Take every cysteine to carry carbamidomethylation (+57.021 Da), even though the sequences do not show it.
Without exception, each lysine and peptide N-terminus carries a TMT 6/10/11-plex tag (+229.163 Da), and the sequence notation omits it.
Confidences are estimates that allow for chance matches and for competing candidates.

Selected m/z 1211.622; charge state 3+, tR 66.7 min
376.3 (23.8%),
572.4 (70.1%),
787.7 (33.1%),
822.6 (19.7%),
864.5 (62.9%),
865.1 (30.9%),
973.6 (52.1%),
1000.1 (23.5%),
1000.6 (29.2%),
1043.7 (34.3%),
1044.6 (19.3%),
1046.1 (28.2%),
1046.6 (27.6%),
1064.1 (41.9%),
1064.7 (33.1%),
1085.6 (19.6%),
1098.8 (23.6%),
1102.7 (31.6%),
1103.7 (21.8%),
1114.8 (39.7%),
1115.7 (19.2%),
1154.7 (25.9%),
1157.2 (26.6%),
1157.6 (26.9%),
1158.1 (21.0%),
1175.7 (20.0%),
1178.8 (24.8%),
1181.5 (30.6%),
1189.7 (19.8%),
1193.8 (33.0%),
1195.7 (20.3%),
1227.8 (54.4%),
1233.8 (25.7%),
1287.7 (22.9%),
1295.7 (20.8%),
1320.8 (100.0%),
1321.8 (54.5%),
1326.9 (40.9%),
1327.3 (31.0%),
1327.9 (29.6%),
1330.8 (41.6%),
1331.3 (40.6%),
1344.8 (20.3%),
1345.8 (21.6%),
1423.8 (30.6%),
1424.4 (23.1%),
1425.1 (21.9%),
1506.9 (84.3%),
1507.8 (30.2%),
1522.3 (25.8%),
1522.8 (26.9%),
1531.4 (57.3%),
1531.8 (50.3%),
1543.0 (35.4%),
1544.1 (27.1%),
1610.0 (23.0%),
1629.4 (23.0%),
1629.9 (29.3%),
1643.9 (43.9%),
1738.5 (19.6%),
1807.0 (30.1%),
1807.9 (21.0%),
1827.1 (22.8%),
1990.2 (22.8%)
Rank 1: WISLNTVALVTDNAVYHWSMEGESQPVK
Estimated confidence: confident
Could also be: none in contention
Elemental formula: C159[13C]8H256N38[15N]2O48S
Calculated monoisotopic mass: 3631.8750 Da
Share of listed intensity explained: 63%
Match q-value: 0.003
Measured neutral mass: 3631.844 Da
Order taken from the database: W1-V7, T11-D12, N13-V15, G22-E23, S24-Q25, P26-V27
Identified fragments: 376.3 -> y1+, 572.4 -> y3+, 787.7 -> y5+, 973.6 -> y7+, 1102.7 -> y8+, 1233.8 -> y9+, 1320.8 -> y10+, 1506.9 -> y11+, 1643.9 -> y12+, 822.6 -> y12++, 1807.0 -> y13+, 1046.1 -> y16++, 1295.7 -> y21++, 1043.7 -> b7+, 1114.8 -> b8+, 1227.8 -> b9+, 1326.9 -> b10+, 1543.0 -> b12+, 1827.1 -> b15+, 1990.2 -> b16+, 1064.1 -> b17++, 1157.2 -> b18++, 1330.8 -> b21++, 1423.8 -> b23++, 1531.4 -> b25++, 1629.4 -> b27++, 1085.6 -> y8-NH3+, 1522.3 -> b25-H2O++, 864.5 -> b14++ or y21+++, 1044.6 -> b7+ isotope, 1115.7 -> b8+ isotope, 1321.8 -> y10+ isotope, 1507.8 -> y11+ isotope, 1544.1 -> b12+ isotope, 1807.9 -> y13+ isotope

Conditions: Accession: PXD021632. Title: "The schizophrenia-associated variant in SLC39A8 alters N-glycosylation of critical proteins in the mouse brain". The sample was obtained from Mus musculus. The study asks whether the schizophrenia-associated A391T variant of the manganese transporter SLC39A8 changes protein N-glycosylation in the brain, using homozygous knock-in mice compared with wild type. Cortex N-glycopeptides from several mice were enriched, TMT-labelled, pooled and fractionated by high-pH reversed phase. These runs are fractions of one multiplexed pool. Cortex lysed in SDS, S-trap tryptic digestion, N-glycopeptide enrichment by HILIC and multi-lectin (ConA, WGA, RCA120), PNGase F deglycosylation, TMT 10-plex labelling, high-pH fractionation into 15 fractions, Orbitrap Fusion Lumos LC-MS/MS. Sample details: material: cerebral cortex; time: adult; extract: N-glycopeptides (HILIC and multi-lectin enrichment, PNGase F deglycosylated); fraction: 15. Digestion: trypsin. Precursors were fragmented using CID; instrument: Orbitrap Fusion Lumos. Expect fragment mass errors of up to 0.5 m/z.